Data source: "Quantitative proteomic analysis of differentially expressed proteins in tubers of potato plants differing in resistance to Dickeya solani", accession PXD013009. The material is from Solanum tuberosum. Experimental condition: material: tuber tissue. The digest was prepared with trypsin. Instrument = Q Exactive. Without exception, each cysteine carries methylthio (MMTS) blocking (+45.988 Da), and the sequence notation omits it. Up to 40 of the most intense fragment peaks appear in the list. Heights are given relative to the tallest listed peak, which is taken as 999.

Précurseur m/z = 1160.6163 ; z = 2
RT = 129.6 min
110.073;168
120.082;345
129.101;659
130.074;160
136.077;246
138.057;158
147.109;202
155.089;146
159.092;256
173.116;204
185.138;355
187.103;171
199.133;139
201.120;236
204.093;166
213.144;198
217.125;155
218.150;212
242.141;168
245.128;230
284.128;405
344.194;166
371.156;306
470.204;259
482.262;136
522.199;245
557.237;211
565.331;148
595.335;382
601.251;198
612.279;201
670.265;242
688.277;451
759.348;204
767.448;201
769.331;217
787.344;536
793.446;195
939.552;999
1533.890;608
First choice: SPGEWMVPPSSILPPGSIILDK - 60% / something else - 40%
Ion assignments: 129.101 (y1-H2O), 159.092 (imm. W), 371.156 (b4), 470.204 (PGEW internal), 482.262 (PPSSI internal), 557.237 (b5), 565.331 (PPGSII internal), 670.265 (b6-H2O), 688.277 (b6), 759.348 (a7), 767.448 (y15++), 769.331 (b7-H2O), 787.344 (b7), 939.552 (y9), 1533.890 (y15)